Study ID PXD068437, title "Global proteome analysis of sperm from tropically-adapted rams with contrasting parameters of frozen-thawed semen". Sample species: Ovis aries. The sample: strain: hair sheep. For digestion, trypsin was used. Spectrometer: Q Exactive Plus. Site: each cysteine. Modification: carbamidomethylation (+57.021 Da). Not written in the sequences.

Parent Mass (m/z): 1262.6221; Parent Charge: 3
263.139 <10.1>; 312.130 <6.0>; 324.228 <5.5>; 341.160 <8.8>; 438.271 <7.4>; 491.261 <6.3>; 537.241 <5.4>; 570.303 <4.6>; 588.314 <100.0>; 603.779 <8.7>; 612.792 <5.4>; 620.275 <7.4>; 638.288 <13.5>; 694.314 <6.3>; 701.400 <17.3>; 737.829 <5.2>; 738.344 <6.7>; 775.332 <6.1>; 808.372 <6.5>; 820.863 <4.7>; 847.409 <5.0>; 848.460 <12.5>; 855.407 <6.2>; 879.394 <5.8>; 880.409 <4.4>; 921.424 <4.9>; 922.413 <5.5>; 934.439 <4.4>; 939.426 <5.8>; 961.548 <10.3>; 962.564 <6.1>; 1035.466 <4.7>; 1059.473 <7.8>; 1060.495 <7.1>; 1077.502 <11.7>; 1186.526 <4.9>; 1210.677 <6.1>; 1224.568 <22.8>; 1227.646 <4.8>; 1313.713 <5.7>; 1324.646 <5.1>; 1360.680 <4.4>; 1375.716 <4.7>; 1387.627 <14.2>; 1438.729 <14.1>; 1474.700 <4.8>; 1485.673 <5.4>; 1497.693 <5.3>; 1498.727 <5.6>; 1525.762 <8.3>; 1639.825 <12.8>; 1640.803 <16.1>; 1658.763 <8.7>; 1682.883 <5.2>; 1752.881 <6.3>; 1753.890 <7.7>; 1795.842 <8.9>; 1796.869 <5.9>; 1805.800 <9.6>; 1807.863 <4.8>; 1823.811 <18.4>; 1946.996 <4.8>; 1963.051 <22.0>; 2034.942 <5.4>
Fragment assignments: 312.130 = b(3); 324.228 = PIL internal; 341.160 = PGW internal; 438.271 = PILN internal; 491.261 = y(4); 537.241 = b(5); 570.303 = y(5)-H2O; 588.314 = y(5); 603.779 = b(12)-H2O^2; 612.792 = b(12)^2; 620.275 = b(6)-H2O; 638.288 = b(6); 694.314 = b(13)^2; 701.400 = y(6); 737.829 = b(14)^2; 848.460 = y(7); 879.394 = b(9); 961.548 = y(8); 1059.473 = b(11)-H2O; 1077.502 = b(11); 1224.568 = b(12); 1387.627 = b(13); 1438.729 = y(13); 1525.762 = y(14); 1639.825 = y(15); 1658.763 = b(16)-H2O; 1752.881 = y(16); 1753.890 = y(16) M+1; 1805.800 = b(17)-H2O; 1823.811 = b(17); 1963.051 = y(18)
First choice: SSHPQTPSGPTFYSTTFPILNSGGDTFLFLPGWTK 99%
Chemical formula: C177H253N41O52
Cleavages seen: 18 of 34
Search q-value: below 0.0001
Measured neutral mass: 3784.844 Da